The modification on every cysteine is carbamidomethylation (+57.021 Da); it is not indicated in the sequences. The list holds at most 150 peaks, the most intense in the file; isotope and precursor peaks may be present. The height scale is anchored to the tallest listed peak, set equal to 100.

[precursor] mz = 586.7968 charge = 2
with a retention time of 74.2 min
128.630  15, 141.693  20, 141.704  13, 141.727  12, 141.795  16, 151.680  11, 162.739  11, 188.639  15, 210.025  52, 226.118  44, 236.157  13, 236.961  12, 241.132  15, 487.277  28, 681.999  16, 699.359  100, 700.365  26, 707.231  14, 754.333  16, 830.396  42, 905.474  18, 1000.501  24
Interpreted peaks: y4 (487.277) | y6 +PD (699.359) | y7 +M (830.396) | y9 +AV (1000.501) | b3-H2O (226.118) | y6 isotope (700.365)
Match: ATAVMPDGQFK[Label:13C(6)15N(2)]
P(correct): 90%
Chemical formula: C45[13C]6H81N11[15N]2O16S; Theoretical neutral mass: 1171.5787 Da; Error: +0.3 ppm; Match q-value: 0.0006; From protein: Peroxiredoxin-1 (PRDX1, Q06830); Species: Homo sapiens; Stretches of unproven order: A1-T2, A3-V4, P6-D7, G8-K11

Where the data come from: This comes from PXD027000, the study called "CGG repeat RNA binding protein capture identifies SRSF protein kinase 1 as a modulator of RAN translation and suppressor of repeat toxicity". The origin of the sample is Homo sapiens. Conditions of this sample: strain: HEK293T; material: cells; extract: FLAG pull-down of PP7-tagged RNA. For digestion, trypsin was used. Acquisition details: instrument Orbitrap Fusion, fragmentation HCD.